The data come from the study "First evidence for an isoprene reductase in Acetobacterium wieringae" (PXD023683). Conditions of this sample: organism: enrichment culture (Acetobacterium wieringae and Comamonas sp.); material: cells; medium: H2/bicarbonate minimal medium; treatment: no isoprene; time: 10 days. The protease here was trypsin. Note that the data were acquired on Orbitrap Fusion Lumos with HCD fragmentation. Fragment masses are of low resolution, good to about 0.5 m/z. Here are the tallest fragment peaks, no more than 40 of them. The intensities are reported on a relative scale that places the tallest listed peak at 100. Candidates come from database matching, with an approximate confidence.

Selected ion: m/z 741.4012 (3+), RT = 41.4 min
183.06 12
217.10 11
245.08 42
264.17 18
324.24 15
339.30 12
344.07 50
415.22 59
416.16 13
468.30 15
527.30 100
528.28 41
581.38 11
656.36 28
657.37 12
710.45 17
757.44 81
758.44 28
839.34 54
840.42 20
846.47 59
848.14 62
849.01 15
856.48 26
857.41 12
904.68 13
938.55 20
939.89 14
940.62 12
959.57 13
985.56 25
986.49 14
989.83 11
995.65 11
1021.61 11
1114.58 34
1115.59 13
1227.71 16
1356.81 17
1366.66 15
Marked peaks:
527.30: y5
264.17: y5++
656.36: y6 +E
757.44: y7 +T
856.48: y8 +V
985.56: y9 +E
1114.58: y10 +E
1227.71: y11 +I
1356.81: y12 +E
848.14: y15++ +PLK
904.68: y16++ +I
939.89: y17++ +A
989.83: y18++ +V
245.08: b2 +DE
344.07: b3 +V
415.22: b4 +A
995.65: b9
1366.66: b12 +IEE
217.10: a2
710.45: a7
416.16: b4 isotope
657.37: y6 isotope
758.44: y7 isotope
857.41: y8 isotope
986.49: y9 isotope
1115.59: y10 isotope
Candidates:
1) DEVAIPLKEIEEVTEPVVGR (near certain)
Modified residues: none; Elemental formula: C98H164N24O34; Monoisotopic mass: 2221.1842 Da; Precursor error: -1.1 ppm; Intensity explained: 70%; Backbone bonds with an ion: 12 of 19; Residues whose order the peaks leave open: D1-E2, P6-K8, P16-R20